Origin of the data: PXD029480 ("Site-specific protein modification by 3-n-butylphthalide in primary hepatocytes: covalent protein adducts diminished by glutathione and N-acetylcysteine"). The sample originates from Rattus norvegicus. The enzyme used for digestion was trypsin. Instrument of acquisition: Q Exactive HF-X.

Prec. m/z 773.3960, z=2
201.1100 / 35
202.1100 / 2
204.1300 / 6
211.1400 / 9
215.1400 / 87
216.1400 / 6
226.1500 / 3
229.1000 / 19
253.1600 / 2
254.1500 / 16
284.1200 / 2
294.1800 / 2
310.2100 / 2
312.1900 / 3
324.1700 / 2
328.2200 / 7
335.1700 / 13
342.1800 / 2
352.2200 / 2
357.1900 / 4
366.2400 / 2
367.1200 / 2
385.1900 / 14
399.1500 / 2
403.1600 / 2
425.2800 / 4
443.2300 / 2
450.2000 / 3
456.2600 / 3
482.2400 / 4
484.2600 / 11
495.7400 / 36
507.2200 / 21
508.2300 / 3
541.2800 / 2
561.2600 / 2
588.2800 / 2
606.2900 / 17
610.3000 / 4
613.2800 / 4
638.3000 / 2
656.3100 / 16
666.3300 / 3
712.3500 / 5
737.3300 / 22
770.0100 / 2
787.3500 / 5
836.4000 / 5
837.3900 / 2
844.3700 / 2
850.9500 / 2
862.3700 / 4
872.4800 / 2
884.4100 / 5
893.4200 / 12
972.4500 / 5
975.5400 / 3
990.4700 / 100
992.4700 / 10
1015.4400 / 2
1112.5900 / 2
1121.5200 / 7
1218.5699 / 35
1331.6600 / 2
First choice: TLLPMPGVMVGDMGK, secure, 99%
Modified residues: none
Cleavages seen: 11 of 14
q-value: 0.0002
Protein: Peroxisomal acyl-coenzyme A oxidase 3 (Acox3, Q63448)
Taxon: Rattus norvegicus
Observed mass: 1544.777 Da
Annotated peaks:
- 215.1400: b2+
- 229.1000: internal PM
- 254.1500: internal PGV
- 310.2100: b3-H2O+
- 328.2200: b3+
- 335.1700: y3+
- 385.1900: internal MPGV
- 425.2800: b4+
- 450.2000: y4+
- 482.2400: internal PMPGV
- 484.2600: internal PGVMV
- 495.7400: y10++
- 507.2200: y5+
- 541.2800: internal PGVMVG
- 561.2600: y11++
- 588.2800: y6-H2O+
- 606.2900: y6+
- 613.2800: internal PMPGVM
- 666.3300: y13++
- 737.3300: y7+
- 836.4000: y8+
- 893.4200: y9+
- 972.4500: y10-H2O+
- 990.4700: y10+
- 1121.5200: y11+
- 1218.5699: y12+
- 1331.6600: y13+